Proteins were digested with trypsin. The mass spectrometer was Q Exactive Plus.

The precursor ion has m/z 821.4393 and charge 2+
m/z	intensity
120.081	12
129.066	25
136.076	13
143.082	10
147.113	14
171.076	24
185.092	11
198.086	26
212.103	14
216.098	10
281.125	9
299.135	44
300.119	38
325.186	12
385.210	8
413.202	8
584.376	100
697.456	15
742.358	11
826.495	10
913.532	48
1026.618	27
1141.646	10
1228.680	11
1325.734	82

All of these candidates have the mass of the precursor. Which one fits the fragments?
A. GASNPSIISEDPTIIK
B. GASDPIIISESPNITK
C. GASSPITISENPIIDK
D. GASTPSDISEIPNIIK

D, peptide GASTPSDISEIPNIIK. Matches among the b and y ions: 3 for A, 3 for B, 3 for C and 11 for D.

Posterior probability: 0.99
Fragment matches: 147.113 y(1), 584.376 y(5), 697.456 y(6), 826.495 y(7), 913.532 y(8), 1026.618 y(9), 1141.646 y(10), 1228.680 y(11), 1325.734 y(12), 129.066 b(2), 216.098 b(3), 198.086 b(3)-18, 299.135 b(4)-18, 185.092 internal-PS, 212.103 internal-PN, 300.119 internal-PSD, 325.186 internal-IPN, 413.202 internal-PSDI